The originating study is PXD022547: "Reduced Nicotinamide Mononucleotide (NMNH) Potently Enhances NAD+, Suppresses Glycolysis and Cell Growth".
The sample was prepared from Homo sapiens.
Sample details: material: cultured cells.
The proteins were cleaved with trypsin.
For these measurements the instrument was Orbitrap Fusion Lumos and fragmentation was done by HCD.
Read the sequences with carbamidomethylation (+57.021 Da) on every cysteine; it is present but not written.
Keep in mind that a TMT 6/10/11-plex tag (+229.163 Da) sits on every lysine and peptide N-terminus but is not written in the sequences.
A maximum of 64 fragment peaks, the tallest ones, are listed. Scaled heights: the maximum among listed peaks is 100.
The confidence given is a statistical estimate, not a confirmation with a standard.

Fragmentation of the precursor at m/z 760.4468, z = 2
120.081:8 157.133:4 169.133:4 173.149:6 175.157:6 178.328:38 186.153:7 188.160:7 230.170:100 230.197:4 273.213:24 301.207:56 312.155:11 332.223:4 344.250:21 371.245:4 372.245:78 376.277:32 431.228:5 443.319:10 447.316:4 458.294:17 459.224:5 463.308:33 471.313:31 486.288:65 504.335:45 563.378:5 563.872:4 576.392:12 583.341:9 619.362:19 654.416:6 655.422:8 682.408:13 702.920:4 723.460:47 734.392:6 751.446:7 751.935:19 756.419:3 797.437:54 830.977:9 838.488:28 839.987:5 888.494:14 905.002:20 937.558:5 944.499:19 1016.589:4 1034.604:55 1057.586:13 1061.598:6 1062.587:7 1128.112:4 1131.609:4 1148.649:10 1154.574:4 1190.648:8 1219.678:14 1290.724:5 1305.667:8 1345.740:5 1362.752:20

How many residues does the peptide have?
Its length is 10 residues.

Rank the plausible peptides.
1. AANPVDFLSK: 99%

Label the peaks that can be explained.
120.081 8 immonium F
157.133 4 unassigned
169.133 4 unassigned
173.149 6 unassigned
175.157 6 unassigned
178.328 38 unassigned
186.153 7 unassigned
188.160 7 unassigned
230.170 100 tag ion
230.197 4 unassigned
273.213 24 a1
301.207 56 b1
312.155 11 internal PVD
332.223 4 unassigned
344.250 21 a2
371.245 4 unassigned
372.245 78 b2
376.277 32 y1
431.228 5 unassigned
443.319 10 unassigned
447.316 4 unassigned
458.294 17 a3
459.224 5 internal PVDF
463.308 33 y2
471.313 31 unassigned
486.288 65 b3
504.335 45 unassigned
563.378 5 unassigned
563.872 4 unassigned
576.392 12 y3
583.341 9 b4
619.362 19 unassigned
654.416 6 a5
655.422 8 unassigned
682.408 13 b5
702.920 4 unassigned
723.460 47 y4
734.392 6 unassigned
751.446 7 p-H2O++
751.935 19 p-NH3++
756.419 3 unassigned
797.437 54 b6
830.977 9 unassigned
838.488 28 y5
839.987 5 unassigned
888.494 14 unassigned
905.002 20 unassigned
937.558 5 y6
944.499 19 b7
1016.589 4 y7-H2O
1034.604 55 y7
1057.586 13 b8
1061.598 6 unassigned
1062.587 7 unassigned
1128.112 4 unassigned
1131.609 4 unassigned
1148.649 10 y8
1154.574 4 unassigned
1190.648 8 unassigned
1219.678 14 y9
1290.724 5 unassigned
1305.667 8 unassigned
1345.740 5 unassigned
1362.752 20 unassigned

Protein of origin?
pre-rRNA 2'-O-ribose RNA methyltransferase FTSJ3 (FTSJ3, Q8IY81), residues 260 to 269.